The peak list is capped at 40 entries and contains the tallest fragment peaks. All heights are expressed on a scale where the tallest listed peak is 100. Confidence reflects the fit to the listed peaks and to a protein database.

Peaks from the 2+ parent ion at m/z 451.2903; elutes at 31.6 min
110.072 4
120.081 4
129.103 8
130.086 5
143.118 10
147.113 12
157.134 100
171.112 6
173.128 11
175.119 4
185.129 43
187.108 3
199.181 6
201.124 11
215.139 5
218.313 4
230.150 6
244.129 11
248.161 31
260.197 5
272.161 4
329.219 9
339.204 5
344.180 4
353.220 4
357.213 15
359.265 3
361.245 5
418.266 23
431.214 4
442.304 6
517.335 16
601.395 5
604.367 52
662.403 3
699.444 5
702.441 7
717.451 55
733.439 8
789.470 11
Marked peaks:
129.10,y(1)-H2O
130.09,y(1)-NH3
143.12,internal GI-CO
147.11,y(1)
157.13,a(2)
171.11,internal GI
185.13,b(2)
187.11,internal SV
201.12,y(4)-NH3^2
215.14,internal IT
230.15,y(2)-H2O
244.13,internal SVG
248.16,y(2)
272.16,internal GIT
357.21,internal LSVG
361.25,y(3)
418.27,y(4)
517.34,y(5)
604.37,y(6)
699.44,y(7)-H2O
717.45,y(7)
Likeliest peptide: ALLSVGITK [99%]
Elemental formula: C41H76N10O12
Explained intensity: 80%

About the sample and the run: Proteins were proteolysed with trypsin. Acquired on Q Exactive.